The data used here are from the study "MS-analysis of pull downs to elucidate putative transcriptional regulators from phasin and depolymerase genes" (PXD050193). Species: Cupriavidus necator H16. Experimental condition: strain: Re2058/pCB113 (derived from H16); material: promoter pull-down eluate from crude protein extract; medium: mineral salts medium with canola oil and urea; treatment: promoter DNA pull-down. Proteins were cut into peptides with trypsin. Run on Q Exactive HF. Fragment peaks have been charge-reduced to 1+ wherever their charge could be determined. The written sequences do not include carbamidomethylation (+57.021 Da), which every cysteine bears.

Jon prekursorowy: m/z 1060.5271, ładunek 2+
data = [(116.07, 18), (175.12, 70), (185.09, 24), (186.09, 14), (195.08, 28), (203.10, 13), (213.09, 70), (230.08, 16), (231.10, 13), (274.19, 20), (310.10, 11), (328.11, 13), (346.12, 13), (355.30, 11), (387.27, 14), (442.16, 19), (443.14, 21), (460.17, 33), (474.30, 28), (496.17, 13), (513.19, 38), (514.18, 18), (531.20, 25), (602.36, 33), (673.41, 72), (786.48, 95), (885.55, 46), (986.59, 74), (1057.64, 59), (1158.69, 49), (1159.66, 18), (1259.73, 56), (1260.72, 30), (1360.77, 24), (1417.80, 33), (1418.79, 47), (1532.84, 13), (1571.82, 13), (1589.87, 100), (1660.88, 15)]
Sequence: (ac)-TSDNAGDGTTTATVLAQSIVR
Reliability: tentative
Fragment assignments: a1 at 116.07, y1 at 175.12, int. NA at 186.09, a2 at 203.10, b2-H2O at 213.09, int. DN at 230.08, b2 at 231.10, y2 at 274.19, b3-H2O at 328.11, b3 at 346.12, y3 at 387.27, b4-H2O at 442.16, b4-NH3 at 443.14, b4 at 460.17, y4 at 474.30, b5-H2O at 513.19, b5-NH3 at 514.18, b5 at 531.20, y5 at 602.36, y6 at 673.41, y7 at 786.48, y8 at 885.55, y9 at 986.59, y10 at 1057.64, y11 at 1158.69, y12 at 1259.73, y13 at 1360.77, y14 at 1417.80, y15 at 1532.84, y16-H2O at 1571.82, y16 at 1589.87, y17 at 1660.88